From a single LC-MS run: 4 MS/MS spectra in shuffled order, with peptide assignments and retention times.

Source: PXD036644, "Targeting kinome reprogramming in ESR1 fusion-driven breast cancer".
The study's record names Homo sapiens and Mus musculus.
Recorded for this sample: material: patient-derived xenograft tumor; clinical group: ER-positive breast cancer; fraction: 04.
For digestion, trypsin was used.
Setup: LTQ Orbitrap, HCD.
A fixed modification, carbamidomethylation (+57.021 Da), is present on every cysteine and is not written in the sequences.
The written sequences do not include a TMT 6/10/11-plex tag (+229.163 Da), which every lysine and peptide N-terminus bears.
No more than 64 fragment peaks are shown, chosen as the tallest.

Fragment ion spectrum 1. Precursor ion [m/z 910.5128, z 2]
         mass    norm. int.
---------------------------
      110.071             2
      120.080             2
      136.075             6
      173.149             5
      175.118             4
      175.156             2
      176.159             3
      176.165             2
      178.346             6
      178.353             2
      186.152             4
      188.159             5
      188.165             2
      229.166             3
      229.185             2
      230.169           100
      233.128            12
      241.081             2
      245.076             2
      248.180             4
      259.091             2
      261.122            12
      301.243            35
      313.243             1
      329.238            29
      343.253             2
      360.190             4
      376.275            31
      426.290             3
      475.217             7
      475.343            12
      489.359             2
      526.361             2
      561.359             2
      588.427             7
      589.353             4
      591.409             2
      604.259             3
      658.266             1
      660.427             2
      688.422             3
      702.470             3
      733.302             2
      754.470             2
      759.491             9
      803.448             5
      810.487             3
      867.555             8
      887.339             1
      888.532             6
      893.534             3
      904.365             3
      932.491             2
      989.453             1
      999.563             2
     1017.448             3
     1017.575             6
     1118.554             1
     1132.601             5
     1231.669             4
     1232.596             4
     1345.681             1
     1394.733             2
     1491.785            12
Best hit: VPYVDEEGNLVK - 0.99
Annotated peaks:
136.075	imm Y
230.169	tag ion
233.128	internal PY-CO
241.081	internal EE-H2O
245.076	internal DE
259.091	internal EE
261.122	internal PY
301.243	a1
329.238	b1
360.190	internal PYV
376.275	y1
426.290	b2
475.217	internal PYVD
475.343	y2
561.359	a3
588.427	y3
589.353	b3
604.259	internal PYVDE
660.427	a4
688.422	b4
702.470	y4
733.302	internal PYVDEE
759.491	y5
803.448	b5
888.532	y6
932.491	b6
999.563	y7-H2O
1017.575	y7
1118.554	b8
1132.601	y8
1231.669	y9
1232.596	b9
1345.681	b10
1394.733	y10
1491.785	y11
RT (min): 68.9

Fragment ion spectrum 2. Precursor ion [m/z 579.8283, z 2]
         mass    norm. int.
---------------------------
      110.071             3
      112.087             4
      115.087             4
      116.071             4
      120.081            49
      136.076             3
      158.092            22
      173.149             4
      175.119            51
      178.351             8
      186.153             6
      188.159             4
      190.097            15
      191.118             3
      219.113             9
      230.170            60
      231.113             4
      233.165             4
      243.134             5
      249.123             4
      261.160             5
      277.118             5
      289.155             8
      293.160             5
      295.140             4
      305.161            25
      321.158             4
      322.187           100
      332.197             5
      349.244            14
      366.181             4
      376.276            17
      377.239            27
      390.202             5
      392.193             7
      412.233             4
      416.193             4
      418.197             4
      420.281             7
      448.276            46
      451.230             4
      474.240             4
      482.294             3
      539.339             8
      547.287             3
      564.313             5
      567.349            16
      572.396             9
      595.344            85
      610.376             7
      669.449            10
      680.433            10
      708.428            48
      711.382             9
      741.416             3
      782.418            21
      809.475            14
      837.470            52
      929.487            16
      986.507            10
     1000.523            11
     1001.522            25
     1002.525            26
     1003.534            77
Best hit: FAFLEFR - 0.99
Annotated peaks:
112.087	imm R-NH3
120.081	imm F
158.092	y1-NH3
175.119	y1
191.118	internal AF-CO
219.113	internal AF
230.170	tag ion
233.165	internal FL-CO
243.134	internal LE
249.123	internal EF-CO
261.160	internal FL
277.118	internal EF
305.161	y2-NH3
322.187	y2
332.197	internal AFL
349.244	a1
377.239	b1
390.202	internal FLE
420.281	a2
448.276	b2
451.230	y3
547.287	y4-NH3
564.313	y4
567.349	a3
595.344	b3
680.433	a4
708.428	b4
711.382	y5
782.418	y6
809.475	a5
837.470	b5
RT (min): 90.7

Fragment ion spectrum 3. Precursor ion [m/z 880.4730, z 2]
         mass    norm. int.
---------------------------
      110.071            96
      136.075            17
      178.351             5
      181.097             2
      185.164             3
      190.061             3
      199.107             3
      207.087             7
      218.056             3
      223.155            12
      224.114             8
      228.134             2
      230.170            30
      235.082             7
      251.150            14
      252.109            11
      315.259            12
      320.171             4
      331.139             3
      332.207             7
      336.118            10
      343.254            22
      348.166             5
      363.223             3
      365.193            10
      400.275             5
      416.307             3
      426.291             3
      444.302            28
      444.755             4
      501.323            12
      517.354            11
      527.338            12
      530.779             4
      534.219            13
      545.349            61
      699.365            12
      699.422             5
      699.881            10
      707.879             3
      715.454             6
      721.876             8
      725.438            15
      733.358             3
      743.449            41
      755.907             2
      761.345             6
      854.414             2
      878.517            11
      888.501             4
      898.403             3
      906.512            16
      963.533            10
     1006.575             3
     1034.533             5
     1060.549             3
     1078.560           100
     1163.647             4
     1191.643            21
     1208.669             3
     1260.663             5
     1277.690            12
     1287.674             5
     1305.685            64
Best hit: LTTPTYGDLNHLVS - 0.99
Annotated peaks:
110.071	imm H
136.075	imm Y
181.097	internal TP-H2O
199.107	internal TP
223.155	internal HL-CO
224.114	internal NH-CO
228.134	internal LN
230.170	tag ion
251.150	internal HL
252.109	internal NH
315.259	a1
336.118	internal YGD
343.254	b1
365.193	internal LNH
416.307	a2
426.291	b2-H2O
444.302	b2
517.354	a3
527.338	b3-H2O
534.219	internal PTYGD
545.349	b3
715.454	a5
721.876	b11++
725.438	b5-H2O
743.449	b5
878.517	a6
888.501	b6-H2O
906.512	b6
963.533	b7
1060.549	b8-H2O
1078.560	b8
1163.647	a9
1191.643	b9
1277.690	a10
1287.674	b10-H2O
1305.685	b10
RT (min): 74.5

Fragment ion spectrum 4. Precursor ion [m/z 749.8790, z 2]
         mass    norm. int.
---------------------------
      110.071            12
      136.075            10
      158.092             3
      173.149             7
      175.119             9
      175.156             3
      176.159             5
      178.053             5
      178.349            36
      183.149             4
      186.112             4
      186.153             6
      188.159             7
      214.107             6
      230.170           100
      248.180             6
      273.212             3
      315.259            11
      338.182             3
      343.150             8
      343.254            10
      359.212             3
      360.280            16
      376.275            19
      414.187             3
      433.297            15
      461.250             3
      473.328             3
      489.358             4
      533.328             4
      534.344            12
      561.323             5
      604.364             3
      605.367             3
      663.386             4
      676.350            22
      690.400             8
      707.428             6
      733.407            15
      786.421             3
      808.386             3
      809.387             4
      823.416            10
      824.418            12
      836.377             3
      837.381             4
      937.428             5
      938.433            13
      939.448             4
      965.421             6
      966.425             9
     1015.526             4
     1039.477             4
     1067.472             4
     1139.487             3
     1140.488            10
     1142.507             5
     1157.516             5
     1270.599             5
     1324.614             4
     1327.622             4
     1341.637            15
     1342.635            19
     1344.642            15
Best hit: LW[+31.9898]DCETGK - 0.90
Annotated peaks:
230.170	tag ion
315.259	a1
343.254	b1
376.275	y1
433.297	y2
533.328	a2
534.344	y3
561.323	b2
663.386	y4
676.350	b3
808.386	a4
823.416	y5
836.377	b4
937.428	a5
965.421	b5
1139.487	y7-NH3
RT (min): 50.0